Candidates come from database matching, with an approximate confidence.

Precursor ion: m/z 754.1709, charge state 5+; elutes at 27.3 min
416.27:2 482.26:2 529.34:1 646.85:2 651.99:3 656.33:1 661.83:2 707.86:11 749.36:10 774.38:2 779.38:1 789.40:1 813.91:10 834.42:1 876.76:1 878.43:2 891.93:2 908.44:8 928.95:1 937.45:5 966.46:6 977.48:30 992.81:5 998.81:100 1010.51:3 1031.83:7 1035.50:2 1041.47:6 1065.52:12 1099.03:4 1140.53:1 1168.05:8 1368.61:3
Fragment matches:
ion	m/z
y4	416.27
y5 +L	529.34
y13^2	707.86
y15^2 +PD	813.91
y16^2 +E	878.43
y17^2 +T	928.95
y18^2 +P	977.48
y18^3	651.99
y21^2 +HED	1168.05
y24^3 +PYK	908.44
y25^3 +S	937.45
y26^3 +S	966.46
y27^3 +P	998.81
y28^3 +V	1031.83
y29^3 +T	1065.52
b7-H2O	656.33
Plausible peptides:
* SSVAEVTVPSSPYKHEDPTEPDSREEESPALGAIR (very likely, 90%)
Molecular formula: C160H252N44O61
Calculated mass: 3765.7970 Da
Matched intensity: 81%
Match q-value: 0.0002
Order taken from the database: S1-V6, P12-K14, H15-D17, P21-D22, S23-A30, G32-R35

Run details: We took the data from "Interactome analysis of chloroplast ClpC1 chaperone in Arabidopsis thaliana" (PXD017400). Source species: Arabidopsis thaliana. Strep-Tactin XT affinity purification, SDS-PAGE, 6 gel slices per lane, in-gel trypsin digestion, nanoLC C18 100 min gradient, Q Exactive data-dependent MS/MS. The sample: material: rosette leaf, StrepTactin affinity eluate. Proteolysis: trypsin. Acquired on Q Exactive.